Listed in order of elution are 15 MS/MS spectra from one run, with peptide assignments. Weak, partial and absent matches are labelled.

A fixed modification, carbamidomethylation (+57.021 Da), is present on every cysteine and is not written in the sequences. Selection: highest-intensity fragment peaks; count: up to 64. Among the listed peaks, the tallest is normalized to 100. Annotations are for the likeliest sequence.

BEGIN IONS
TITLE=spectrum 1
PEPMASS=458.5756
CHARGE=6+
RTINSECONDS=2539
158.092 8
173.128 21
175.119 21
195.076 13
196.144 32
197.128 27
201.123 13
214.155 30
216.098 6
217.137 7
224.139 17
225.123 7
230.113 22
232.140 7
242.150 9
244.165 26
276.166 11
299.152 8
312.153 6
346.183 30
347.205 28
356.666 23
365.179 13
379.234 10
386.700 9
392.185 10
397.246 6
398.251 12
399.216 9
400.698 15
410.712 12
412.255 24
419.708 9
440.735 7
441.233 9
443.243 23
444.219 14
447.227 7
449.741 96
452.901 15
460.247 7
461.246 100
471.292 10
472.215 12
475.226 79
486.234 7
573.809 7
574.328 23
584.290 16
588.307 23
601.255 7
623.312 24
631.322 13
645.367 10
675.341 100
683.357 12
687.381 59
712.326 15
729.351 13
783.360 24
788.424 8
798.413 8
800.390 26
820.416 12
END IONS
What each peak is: no assignments
Suggested sequence: unidentified
Seems to contain ions of: KDRVDDALNATR, 3+, precursor 458.58. Ions: y1 175.119, y2 276.166, y3 347.205, y4 461.246, y5 574.328, y6 645.367, b6 729.351, b7 800.390

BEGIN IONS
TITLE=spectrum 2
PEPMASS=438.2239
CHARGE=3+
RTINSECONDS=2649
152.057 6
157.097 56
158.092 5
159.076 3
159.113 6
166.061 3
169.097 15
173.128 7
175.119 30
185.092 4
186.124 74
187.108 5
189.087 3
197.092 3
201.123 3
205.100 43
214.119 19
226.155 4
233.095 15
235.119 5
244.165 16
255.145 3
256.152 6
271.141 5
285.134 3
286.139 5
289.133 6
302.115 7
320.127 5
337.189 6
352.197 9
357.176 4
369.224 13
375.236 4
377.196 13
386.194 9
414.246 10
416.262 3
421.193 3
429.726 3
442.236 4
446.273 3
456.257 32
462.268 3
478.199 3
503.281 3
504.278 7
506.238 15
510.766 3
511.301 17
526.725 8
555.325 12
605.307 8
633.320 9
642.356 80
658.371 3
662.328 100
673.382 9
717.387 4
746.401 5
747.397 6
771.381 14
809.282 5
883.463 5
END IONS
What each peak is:
mz,ion
175.119,y1
375.236,y3
504.278,y4
633.320,y5
746.401,y6
883.463,y7
442.236,y7++
510.766,y8++
158.092,y1-NH3
747.397,y6 isotope
Suggested sequence: GSFHHIEETVR isolated at M+1
Assignment confidence: fairly confident
Lower-ranked matches: none
Probable second peptide in the scan: NVGVEAMR, 2+, precursor 438.22. Ions: b2 214.119, b3 271.141, y3 377.196, y4 506.238, y5 605.307, y6 662.328

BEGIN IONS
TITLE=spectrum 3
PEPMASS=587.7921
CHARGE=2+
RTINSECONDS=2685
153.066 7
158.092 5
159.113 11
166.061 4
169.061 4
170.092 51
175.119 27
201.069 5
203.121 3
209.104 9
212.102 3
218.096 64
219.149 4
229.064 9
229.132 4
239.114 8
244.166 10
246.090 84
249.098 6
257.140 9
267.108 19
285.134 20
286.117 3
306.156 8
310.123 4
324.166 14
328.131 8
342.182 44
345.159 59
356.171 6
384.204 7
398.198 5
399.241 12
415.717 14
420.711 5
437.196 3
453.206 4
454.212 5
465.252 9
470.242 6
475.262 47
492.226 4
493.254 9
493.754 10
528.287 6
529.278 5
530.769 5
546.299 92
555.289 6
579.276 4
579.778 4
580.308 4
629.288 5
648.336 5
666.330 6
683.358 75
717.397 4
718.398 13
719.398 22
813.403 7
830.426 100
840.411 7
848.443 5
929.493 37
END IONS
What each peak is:
mz,ion
175.119,y1
475.262,y5
546.299,y6
683.358,y7
342.182,y7++
830.426,y8
415.717,y8++
929.493,y9
465.252,y9++
530.769,y10++
246.090,b2
345.159,b3
492.226,b4
629.288,b5
158.092,y1-NH3
229.132,y2-NH3
528.287,y6-H2O
666.330,y7-NH3
813.403,y8-NH3
229.064,b2-NH3
328.131,b3-NH3
218.096,a2
579.276,p-NH3++
209.104,internal HA
257.140,internal FH-CO
285.134,internal FH
356.171,internal FHA
384.204,internal VFH
579.778,p-NH3++ isotope
Suggested sequence: NMVFHAGTAAR
Assignment confidence: confident
Lower-ranked matches: none

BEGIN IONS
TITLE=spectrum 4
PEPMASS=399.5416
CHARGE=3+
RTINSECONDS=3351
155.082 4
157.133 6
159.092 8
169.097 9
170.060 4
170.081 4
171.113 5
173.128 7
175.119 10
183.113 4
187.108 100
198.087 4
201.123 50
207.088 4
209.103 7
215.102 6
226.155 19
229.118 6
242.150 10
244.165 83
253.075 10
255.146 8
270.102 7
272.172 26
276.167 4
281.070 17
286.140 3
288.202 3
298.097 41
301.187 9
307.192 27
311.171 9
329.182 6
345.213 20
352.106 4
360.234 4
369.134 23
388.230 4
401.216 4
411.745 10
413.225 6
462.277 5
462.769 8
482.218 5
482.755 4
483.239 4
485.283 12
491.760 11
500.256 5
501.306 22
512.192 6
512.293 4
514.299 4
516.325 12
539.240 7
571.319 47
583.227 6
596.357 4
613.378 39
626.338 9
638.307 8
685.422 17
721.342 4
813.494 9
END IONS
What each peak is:
mz,ion
244.165,y2
345.213,y3
501.306,y5
685.422,y7
411.745,y8++
491.760,y9++
215.102,b2
512.192,b4
583.227,b5
226.155,y2-H2O
242.150,y5-H2O++
482.755,y9-H2O++
187.108,a2
369.134,internal CHA
482.218,internal CHAL
Suggested sequence: DVCHALGVTPK
Assignment confidence: confident
Lower-ranked matches: none

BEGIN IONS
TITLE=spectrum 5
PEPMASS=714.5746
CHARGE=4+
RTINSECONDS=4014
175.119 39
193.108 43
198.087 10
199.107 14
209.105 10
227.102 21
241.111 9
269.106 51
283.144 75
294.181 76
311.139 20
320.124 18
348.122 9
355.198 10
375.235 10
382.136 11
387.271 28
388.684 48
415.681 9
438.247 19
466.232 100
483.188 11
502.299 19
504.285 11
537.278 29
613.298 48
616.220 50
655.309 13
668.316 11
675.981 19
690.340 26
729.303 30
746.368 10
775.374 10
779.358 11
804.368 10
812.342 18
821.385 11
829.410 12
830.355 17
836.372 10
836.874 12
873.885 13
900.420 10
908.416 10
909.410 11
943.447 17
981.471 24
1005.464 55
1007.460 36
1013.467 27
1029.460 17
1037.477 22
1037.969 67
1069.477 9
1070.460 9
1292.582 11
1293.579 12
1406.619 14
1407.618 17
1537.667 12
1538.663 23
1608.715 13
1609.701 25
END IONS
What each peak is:
mz,ion
175.119,y1
387.271,y3
502.299,y4
746.368,y6
836.372,y14++
900.420,y15++
1013.467,y17++
675.981,y17+++
269.106,b2
616.220,b5
729.303,b6
830.355,b7
415.681,b7++
829.410,y7-CH4SO
943.447,y8-CH4SO
804.368,y14-CH4SO++
981.471,y17-CH4SO++
382.136,b3-H2O
483.188,b4-H2O
812.342,b7-H2O
241.111,a2
348.122,internal MTD
355.198,internal PEK
655.309,internal PEKDGQ
836.874,y14++ isotope
Suggested sequence: HMMTDLTPEKDGQINHNM(ox)EDDVIR
Assignment confidence: fairly confident
Lower-ranked matches: none

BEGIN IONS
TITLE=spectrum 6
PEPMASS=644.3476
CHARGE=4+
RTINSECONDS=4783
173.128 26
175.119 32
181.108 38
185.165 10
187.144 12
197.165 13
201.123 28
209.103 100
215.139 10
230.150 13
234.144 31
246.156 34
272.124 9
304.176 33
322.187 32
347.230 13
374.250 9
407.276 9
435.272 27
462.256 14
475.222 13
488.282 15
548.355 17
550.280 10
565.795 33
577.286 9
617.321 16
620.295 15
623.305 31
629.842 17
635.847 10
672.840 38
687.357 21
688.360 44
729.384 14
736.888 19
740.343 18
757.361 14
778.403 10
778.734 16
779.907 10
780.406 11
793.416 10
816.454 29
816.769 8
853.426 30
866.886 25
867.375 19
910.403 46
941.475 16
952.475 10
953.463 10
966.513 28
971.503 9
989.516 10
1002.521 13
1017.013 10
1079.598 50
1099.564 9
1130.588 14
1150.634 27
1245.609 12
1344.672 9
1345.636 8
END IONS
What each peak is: no assignments
Suggested sequence: not identified

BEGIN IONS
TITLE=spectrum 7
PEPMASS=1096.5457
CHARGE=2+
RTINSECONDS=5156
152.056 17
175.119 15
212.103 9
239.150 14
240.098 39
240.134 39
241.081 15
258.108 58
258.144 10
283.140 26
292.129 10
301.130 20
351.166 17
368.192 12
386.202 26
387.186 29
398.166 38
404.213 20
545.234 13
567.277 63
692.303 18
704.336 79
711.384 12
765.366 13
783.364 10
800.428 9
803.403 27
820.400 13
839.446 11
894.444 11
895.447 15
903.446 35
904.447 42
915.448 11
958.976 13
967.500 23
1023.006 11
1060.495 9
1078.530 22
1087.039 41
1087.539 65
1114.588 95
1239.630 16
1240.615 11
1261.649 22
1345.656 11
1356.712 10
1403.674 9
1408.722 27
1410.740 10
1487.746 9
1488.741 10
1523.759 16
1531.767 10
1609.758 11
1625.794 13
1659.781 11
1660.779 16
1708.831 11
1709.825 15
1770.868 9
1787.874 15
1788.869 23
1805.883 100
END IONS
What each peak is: no assignments
Suggested sequence: no peptide assigned
Seems to contain ions of: EQKPGQDFFPLTVHYQEK, 2+, precursor 1096.05. Ions: b2 258.108, b3 386.202, y3 404.213, y4 567.277, y5 704.336, b7 783.364, y6 803.403, y7 904.447, y9 1114.588, y10 1261.649, y11 1408.722, b13 1487.746, y12 1523.759, y14 1708.831, b15 1787.874, y15 1805.883

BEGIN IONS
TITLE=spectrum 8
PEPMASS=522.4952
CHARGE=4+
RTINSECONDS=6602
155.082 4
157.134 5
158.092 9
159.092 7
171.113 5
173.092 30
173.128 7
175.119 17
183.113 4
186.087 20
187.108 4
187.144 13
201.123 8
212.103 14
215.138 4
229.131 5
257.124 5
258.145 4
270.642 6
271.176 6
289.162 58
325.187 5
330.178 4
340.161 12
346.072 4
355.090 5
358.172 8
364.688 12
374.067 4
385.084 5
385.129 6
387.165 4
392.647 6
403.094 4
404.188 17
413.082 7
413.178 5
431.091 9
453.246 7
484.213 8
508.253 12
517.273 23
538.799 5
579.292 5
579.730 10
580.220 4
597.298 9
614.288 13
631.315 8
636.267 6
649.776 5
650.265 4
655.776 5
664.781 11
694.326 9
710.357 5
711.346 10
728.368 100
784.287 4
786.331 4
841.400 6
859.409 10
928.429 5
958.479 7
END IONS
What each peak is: no assignments
Suggested sequence: unknown

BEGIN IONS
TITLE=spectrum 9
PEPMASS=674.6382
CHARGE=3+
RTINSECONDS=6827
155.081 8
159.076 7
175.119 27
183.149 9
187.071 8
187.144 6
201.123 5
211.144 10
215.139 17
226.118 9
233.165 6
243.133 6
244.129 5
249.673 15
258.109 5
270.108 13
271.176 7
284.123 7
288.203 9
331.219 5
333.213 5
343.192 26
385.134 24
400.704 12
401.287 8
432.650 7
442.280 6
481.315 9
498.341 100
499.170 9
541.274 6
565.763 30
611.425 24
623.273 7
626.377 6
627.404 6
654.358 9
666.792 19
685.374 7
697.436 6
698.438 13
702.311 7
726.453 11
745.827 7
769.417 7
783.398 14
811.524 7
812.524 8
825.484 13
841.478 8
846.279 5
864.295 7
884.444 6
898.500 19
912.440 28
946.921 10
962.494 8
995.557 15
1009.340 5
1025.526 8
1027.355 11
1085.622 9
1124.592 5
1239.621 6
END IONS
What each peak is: no assignments
Suggested sequence: not identified
Seems to contain ions of: GERPTLEEIVDKIGPFTSASDGTGDDAGPERR, 5+, precursor 675.33. Ions: y1 175.119, b2 187.071, y2 331.219, b5 541.274, b6 654.358, y6 685.374, b7 783.398, b8 912.440, b9 1025.526, b10 1124.592, b11 1239.621

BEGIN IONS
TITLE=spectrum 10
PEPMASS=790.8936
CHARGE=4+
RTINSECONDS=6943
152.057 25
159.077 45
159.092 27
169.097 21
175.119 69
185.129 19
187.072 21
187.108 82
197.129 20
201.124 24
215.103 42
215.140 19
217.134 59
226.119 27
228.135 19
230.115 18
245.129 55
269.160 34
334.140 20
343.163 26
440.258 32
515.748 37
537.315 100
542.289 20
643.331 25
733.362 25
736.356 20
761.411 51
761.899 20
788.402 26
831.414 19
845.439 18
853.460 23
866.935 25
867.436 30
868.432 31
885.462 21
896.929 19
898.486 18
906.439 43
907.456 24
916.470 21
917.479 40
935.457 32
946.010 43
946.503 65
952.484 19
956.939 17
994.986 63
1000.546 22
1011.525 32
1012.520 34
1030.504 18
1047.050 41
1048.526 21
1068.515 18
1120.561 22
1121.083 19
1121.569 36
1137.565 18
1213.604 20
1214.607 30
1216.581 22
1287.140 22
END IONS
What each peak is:
mz,ion
761.411,y7
898.486,y8
866.935,y15++
916.470,y16++
187.072,b2
867.436,b8
1030.504,b9
515.748,b9++
1216.581,b11
907.456,y16-H2O++
994.986,b18-NH3++
159.077,a2
868.432,b8 isotope
Suggested sequence: DAPQALRDYADLVTEM(ox)TVEKHPFEAGIK
Assignment confidence: fairly confident
Lower-ranked matches: DVQPFFGEFAMGGAAIAHNGNITNANALRR isolated at M+1 (doubtful)

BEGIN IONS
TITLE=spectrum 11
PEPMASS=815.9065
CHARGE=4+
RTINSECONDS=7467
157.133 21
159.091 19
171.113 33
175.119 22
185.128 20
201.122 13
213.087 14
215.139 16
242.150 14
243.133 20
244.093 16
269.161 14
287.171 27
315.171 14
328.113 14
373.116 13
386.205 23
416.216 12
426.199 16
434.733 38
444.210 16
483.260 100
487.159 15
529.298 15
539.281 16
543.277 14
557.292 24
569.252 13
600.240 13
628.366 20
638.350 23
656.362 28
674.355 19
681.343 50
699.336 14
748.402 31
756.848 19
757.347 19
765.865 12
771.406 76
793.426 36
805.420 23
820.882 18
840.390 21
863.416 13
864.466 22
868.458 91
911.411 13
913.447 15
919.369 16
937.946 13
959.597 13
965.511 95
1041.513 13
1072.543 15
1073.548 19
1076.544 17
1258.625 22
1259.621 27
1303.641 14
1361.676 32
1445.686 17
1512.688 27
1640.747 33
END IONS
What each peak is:
mz,ion
674.355,y6
771.406,y7
386.205,y7++
868.458,y8
434.733,y8++
965.511,y9
483.260,y9++
444.210,b5
557.292,b6
656.362,b7
913.447,b9
1076.544,y10-NH3
426.199,b5-H2O
539.281,b6-H2O
638.350,b7-H2O
416.216,a5
529.298,a6
628.366,a7
171.113,internal GI
215.139,internal IE-CO
243.133,internal IE
244.093,internal QD
373.116,internal PCD
487.159,internal PCDN
600.240,internal PCDNL
159.091,immonium W
Suggested sequence: GSGIELVPCDNLVDRIWQDQPPPPMEAVK
Assignment confidence: fairly confident
Lower-ranked matches: none

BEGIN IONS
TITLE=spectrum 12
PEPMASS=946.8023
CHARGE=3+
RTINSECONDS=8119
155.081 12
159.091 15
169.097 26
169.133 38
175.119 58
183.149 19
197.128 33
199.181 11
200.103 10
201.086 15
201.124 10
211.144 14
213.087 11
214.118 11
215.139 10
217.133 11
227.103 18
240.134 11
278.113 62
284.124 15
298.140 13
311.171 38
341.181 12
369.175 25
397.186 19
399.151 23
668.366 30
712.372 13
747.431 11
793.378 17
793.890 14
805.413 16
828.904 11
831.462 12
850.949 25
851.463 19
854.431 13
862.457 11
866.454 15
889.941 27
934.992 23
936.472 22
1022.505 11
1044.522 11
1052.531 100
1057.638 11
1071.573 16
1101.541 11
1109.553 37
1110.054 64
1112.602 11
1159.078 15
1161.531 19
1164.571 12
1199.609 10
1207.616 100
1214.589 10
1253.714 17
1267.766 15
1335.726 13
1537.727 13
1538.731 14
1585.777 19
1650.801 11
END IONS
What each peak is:
mz,ion
175.119,y1
866.454,y7
1335.726,y11
668.366,y11++
889.941,y15++
1052.531,y18++
1109.553,y19++
1159.078,y20++
1207.616,y21++
854.431,y22+++
278.113,b3
311.171,internal PVN
1110.054,y19++ isotope
Suggested sequence: GGYFPVNPIDEAQDLRAEMLSTMKR
Assignment confidence: fairly confident
Lower-ranked matches: none

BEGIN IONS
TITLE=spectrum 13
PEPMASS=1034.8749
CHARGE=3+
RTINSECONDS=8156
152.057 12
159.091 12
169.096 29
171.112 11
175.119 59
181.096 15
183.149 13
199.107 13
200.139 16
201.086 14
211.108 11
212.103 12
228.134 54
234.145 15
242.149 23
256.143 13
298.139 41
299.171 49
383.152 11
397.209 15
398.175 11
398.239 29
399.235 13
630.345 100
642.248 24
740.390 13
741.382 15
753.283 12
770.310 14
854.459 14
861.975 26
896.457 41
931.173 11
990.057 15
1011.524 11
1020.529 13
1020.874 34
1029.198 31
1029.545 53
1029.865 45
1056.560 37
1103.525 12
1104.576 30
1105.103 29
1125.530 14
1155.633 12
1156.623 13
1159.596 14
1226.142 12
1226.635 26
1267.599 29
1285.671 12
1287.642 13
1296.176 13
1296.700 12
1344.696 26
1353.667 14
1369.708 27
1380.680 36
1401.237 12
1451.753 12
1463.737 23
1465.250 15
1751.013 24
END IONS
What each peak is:
mz,ion
175.119,y1
1156.623,y11
1285.671,y12
861.975,y16++
1226.142,y23++
931.173,y26+++
383.152,b4
1125.530,b10
1267.599,b12
1380.680,b13
399.235,y3-NH3
1451.753,y27-H2O++
1029.198,p-NH3+++
1226.635,y23++ isotope
Suggested sequence: (pyro)-QAEALRNETEAALPALREEEAIAGAVLQR
Assignment confidence: fairly confident
Lower-ranked matches: none

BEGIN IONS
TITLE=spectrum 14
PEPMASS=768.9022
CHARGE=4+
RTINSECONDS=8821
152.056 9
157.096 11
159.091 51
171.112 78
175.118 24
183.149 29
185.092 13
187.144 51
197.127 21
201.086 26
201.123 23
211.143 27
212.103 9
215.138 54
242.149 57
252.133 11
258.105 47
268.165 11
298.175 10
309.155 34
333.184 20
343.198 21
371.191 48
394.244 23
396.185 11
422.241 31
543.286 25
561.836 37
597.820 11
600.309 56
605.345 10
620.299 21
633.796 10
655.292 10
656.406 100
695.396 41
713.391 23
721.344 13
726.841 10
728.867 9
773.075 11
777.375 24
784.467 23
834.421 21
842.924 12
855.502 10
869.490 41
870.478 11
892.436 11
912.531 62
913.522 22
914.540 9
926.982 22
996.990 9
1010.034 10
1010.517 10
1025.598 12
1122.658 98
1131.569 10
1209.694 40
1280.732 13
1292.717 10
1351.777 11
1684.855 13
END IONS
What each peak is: no assignments
Suggested sequence: unidentified

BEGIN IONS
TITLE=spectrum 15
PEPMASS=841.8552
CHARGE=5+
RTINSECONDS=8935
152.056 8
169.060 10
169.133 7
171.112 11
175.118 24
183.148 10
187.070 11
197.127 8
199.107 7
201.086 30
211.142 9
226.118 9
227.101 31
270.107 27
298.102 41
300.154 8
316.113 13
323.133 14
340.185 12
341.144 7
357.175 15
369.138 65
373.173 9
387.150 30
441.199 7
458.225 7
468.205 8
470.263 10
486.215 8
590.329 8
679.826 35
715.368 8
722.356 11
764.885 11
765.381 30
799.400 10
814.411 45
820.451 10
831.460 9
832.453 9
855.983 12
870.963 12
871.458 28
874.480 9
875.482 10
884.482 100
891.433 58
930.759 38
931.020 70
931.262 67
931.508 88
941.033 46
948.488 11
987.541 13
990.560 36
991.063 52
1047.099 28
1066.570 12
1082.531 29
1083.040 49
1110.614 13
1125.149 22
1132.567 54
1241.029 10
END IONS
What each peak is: no assignments
Suggested sequence: unknown

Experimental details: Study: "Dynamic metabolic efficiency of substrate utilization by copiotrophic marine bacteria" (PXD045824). The study covers Alteromonas macleodii and Ruegeria pomeroyi DSS-3. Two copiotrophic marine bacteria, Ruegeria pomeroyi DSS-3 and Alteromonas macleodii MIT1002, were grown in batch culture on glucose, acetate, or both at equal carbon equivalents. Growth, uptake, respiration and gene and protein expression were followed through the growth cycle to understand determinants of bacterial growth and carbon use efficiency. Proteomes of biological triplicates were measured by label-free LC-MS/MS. Digest: trypsin. Spectrometer: Orbitrap Fusion.